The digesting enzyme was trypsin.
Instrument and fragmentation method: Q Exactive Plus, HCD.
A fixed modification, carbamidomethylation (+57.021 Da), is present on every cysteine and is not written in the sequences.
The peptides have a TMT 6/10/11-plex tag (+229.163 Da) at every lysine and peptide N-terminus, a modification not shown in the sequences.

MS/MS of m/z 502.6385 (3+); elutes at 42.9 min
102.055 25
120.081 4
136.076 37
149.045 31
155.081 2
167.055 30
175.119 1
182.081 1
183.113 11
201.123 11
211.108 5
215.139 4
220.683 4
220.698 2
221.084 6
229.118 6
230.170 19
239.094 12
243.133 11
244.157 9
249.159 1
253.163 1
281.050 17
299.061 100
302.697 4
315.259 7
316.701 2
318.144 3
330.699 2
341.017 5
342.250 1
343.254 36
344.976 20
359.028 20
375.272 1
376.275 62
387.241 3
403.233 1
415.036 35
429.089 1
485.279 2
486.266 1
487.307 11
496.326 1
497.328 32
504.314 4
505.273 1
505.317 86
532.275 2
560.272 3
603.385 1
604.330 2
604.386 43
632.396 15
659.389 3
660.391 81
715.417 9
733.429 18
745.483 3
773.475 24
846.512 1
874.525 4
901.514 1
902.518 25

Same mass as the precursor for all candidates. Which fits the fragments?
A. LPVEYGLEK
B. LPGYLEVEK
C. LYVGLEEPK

B. Ion types: b and y; matched: 4 for A, 12 for B and 3 for C.

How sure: firm, 99%
Matched peaks: y1 +K at 376.28, y2 +E at 505.32, y2(2+) at 253.16, y3 +V at 604.39, y3(2+) at 302.70, y4 +E at 733.43, y5 +L at 846.51, b1 +L at 343.25, b3 +PG at 497.33, b4 +Y at 660.39, b5 +L at 773.48, b6 +E at 902.52, y2-H2O at 487.31, y2-H2O(2+) at 244.16, y4-H2O at 715.42, a1 at 315.26, a4 at 632.40, a5 at 745.48, a6 at 874.53, int PG at 155.08, int EV-CO at 201.12, int EV-H2O at 211.11, int LE-CO at 215.14, int EV at 229.12, int LE at 243.13, int PGY at 318.14, int PGYLE at 560.27, Imm-E at 102.06, Imm-Y at 136.08, whole tag at 230.17